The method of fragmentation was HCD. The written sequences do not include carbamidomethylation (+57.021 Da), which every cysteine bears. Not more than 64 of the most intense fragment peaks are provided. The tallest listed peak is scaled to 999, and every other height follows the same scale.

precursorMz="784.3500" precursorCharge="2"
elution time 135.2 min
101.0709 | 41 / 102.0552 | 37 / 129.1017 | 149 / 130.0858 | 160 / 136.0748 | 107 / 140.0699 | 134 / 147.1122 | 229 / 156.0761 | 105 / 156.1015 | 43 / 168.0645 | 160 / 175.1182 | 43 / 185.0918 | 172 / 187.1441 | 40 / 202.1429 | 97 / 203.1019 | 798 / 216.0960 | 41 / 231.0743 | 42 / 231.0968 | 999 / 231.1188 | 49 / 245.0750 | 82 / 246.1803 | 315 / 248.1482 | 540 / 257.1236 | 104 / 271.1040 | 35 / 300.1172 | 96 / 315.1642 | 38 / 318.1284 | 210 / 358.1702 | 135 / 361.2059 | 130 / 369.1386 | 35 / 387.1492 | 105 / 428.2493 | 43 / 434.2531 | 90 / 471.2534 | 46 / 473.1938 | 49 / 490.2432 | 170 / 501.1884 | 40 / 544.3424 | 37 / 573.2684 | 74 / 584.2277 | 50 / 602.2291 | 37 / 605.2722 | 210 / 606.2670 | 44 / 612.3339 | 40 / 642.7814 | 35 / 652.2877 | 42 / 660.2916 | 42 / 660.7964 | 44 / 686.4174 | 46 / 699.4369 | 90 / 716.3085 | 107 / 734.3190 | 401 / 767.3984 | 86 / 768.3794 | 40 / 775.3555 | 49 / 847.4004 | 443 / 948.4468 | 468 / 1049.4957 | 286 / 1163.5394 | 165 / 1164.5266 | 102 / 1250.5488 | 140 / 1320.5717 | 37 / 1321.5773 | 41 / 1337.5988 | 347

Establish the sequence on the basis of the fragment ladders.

A precursor at m/z 784.3500 with charge 2+ means a neutral mass of 1566.685 Da.

y-ion series, C-terminus onward, starting at 19.018 (water plus a proton):
y1 147.1122: +128.0944 = K
y2 246.1803: +99.0681 = V
y3 361.2059: +115.0256 = D
y5 605.2722: +244.0663 = a gap, perhaps D + E
y6 734.3190: +129.0468 = E
y7 847.4004: +113.0814 = L/I
y8 948.4468: +101.0464 = T
y9 1049.4957: +101.0489 = T
y10 1163.5394: +114.0437 = N
y12 1337.5988: +174.0594 = a mass that would fit S + S
From the last y ion up to MH+: 230.09 = a gap, perhaps E + T, or M + V

From the N-terminus, the b series, with one proton (1.007) as its origin:
b2 231.0968: +230.0895 = a gap, perhaps E + T, or M + V
b3 318.1284: +87.0316 = S

Given the precursor mass, the b ion at 318.1284 and the y ion at 1163.5394 break bonds that are 87.03 apart: S

Partial sequence: {230.0895}SSNTTLE{244.0663}DVK. Any L could be I.

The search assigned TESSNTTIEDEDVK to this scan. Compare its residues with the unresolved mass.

230.0895: TE, 230.090 by calculation
244.0663: DE, 244.070 by calculation
The peptide's calculated mass is 1566.690 Da.

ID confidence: 99%
Assignments:
  231.0968 b2
  203.1019 a2
  948.4468 y8
  847.4004 y7
  734.3190 y6
  1337.5988 y12
  246.1803 y2
  1049.4957 y9
  147.1122 y1
  605.2722 y5
  318.1284 b3
  1163.5394 y10
  130.0858 y1-NH3
  129.1017 y1-H2O
  361.2059 y3
  716.3085 y6-H2O
  387.1492 b4-H2O
  300.1172 b3-H2O
  245.0750 int(ED)
  573.2684 y10-H2O++
  660.7964 y12-NH3++
  216.0960 int(NT)
  1321.5773 y12-NH3 M+1
  501.1884 b5-H2O
  102.0552 immonium E
  1320.5717 y12-NH3